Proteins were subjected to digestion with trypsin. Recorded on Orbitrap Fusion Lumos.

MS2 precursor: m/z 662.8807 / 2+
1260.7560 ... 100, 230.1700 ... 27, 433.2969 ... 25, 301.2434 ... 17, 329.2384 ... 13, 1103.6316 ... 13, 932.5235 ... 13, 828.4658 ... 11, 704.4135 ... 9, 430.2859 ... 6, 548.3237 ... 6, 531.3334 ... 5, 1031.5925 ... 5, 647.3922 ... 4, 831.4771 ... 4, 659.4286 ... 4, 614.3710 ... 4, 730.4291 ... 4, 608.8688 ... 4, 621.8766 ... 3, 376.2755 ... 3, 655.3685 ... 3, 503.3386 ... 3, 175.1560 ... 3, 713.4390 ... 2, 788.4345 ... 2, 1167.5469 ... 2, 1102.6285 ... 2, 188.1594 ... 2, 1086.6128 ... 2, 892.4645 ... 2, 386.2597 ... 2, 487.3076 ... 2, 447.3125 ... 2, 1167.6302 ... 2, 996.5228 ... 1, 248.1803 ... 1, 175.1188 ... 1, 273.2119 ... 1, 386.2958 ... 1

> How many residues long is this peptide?
8 residues long.

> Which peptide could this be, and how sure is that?
(+229.16)-VTTM(+15.99)VDGK(+229.16)
Posterior probability: 0.99

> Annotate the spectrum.
230.17: intact tag
301.24: a1
329.24: b1
376.28: y1
430.29: b2
433.30: y2
503.34: a3
531.33: b3
548.32: y3
614.37: b4-CH4SO
647.39: y4
713.44: b5-CH4SO
730.43: y5-CH4SO
828.47: b6-CH4SO
831.48: y6-CH4SO
892.46: b6
932.52: y7-CH4SO
996.52: y7